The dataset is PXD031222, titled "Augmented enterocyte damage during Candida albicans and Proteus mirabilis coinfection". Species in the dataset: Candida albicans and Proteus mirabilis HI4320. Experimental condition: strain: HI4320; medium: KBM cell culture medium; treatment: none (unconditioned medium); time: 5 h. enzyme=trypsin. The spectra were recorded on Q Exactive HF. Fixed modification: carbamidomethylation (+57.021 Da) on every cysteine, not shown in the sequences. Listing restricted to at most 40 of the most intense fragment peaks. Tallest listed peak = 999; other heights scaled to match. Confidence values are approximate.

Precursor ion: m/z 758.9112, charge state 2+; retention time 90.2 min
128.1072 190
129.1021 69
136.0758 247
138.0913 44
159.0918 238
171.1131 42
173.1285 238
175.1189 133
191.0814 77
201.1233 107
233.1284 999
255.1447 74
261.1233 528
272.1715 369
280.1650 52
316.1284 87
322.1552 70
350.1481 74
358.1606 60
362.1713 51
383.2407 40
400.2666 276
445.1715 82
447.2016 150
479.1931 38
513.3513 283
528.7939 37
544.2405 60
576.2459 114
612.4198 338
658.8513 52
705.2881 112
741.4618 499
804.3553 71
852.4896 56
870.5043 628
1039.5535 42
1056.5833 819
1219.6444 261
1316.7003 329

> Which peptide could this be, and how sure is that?
1. VTPYWEEVIKPR (secure)

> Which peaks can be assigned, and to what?
y1 175.12 | y2 272.17 | y3 400.27 | y4 513.35 | y5 612.42 | y6 741.46 | y7 870.50 | y8 1056.58 | y8^2 528.79 | y9 1219.64 | y10 1316.70 | y10^2 658.85 | b2 201.12 | y2-NH3 255.14 | y3-NH3 383.24 | y7-H2O 852.49 | y8-NH3 1039.55 | b3-H2O 280.17 | a2 173.13 | PY-CO internal 233.13 | PY internal 261.12 | WE internal 316.13 | YW-CO internal 322.16 | YW internal 350.15 | EEV internal 358.16 | TPY internal 362.17 | WEE internal 445.17 | PYW internal 447.20 | YWE internal 479.19 | WEEV internal 544.24 | PYWE internal 576.25 | PYWEE internal 705.29 | PYWEEV internal 804.36 | Y immonium 136.08 | W immonium 159.09